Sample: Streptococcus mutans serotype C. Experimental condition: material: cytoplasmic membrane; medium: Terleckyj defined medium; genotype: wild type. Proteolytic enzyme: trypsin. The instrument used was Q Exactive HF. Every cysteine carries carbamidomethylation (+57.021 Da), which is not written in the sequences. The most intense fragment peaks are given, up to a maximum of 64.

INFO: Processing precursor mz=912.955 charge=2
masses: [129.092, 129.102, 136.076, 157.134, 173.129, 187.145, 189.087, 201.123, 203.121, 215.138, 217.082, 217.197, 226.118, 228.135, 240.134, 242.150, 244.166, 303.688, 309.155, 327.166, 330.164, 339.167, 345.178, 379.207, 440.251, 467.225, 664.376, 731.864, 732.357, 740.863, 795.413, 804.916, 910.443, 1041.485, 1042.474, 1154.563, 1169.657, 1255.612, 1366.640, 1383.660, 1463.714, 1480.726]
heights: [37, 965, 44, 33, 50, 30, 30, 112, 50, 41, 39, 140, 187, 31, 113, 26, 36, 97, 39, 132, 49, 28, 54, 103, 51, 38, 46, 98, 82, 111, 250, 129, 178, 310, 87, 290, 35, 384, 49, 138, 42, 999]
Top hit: SEKPQTLMDMATIFGR (prob. 0.99)
Calculated mass: 1823.8910 Da
Intensity explained: 65%
Bonds covered: 10 of 15
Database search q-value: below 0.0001
Source protein: Phosphoribosylformylglycinamidine synthase (IGS65_007835, A0AAX1K1G7)
Measured neutral mass: 1823.895 Da
Peak annotations: 1480.73 y13; 1255.61 y11; 1041.49 y9; 1154.56 y10; 795.41 y7; 226.12 internal-PQ; 910.44 y8; 1383.66 y12; 327.17 b3-18; 804.92 y14(2+); 740.86 y13(2+); 379.21 y3; 731.86 y13-18(2+); 732.36 y13-17(2+); 345.18 b3; 440.25 internal-PQTL; 1366.64 y12-17; 664.38 y6; 1463.71 y13-17; 215.14 internal-TL; 217.08 b2; 187.15 internal-TL-28; 189.09 a2